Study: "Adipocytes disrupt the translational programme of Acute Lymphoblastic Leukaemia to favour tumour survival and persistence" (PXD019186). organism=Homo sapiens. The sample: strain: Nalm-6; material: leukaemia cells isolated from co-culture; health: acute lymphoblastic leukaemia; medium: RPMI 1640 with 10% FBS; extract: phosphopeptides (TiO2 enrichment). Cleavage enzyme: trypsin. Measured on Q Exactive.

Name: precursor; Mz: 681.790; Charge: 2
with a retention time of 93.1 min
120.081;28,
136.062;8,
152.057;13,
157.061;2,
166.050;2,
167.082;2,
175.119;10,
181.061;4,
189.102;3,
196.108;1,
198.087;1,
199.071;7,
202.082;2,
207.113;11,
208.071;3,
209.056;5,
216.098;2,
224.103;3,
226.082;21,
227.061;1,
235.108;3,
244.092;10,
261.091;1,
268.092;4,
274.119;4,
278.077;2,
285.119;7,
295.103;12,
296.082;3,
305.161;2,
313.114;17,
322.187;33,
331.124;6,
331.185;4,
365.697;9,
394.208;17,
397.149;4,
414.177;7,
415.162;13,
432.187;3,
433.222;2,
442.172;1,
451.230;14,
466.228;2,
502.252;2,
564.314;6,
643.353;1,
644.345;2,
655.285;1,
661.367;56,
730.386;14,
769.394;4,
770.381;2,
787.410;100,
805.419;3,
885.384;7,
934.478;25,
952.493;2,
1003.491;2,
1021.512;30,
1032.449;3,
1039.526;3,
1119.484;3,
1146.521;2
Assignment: ENSFGS(ph)PLEFR
ID confidence: 99%
PTMs: phosphorylation on S6
Elemental formula: C57H84N15O22P
Calculated monoisotopic mass: 1361.5653 Da
Share of listed intensity explained: 76%
Cleavages seen: 8 of 10
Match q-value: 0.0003
Organism: Homo sapiens
Measured neutral mass: 1361.565 Da
Interpreted peaks: 120.081 (imm F); 175.119 (y1); 202.082 (NS internal); 207.113 (SF-CO internal); 216.098 (a2); 226.082 (b2-H2O); 235.108 (SF internal); 244.092 (b2); 305.161 (y2-NH3); 313.114 (b3-H2O); 322.187 (y2); 331.124 (b3); 331.185 (y5^2); 365.697 (y6-H3PO4^2); 394.208 (y7-H3PO4^2); 433.222 (y3-H2O); 451.230 (y3); 564.314 (y4); 643.353 (y5-H2O); 644.345 (y5-NH3); 661.367 (y5); 730.386 (y6-H3PO4); 787.410 (y7-H3PO4); 885.384 (y7); 934.478 (y8-H3PO4); 1021.512 (y9-H3PO4); 1032.449 (y8); 1119.484 (y9)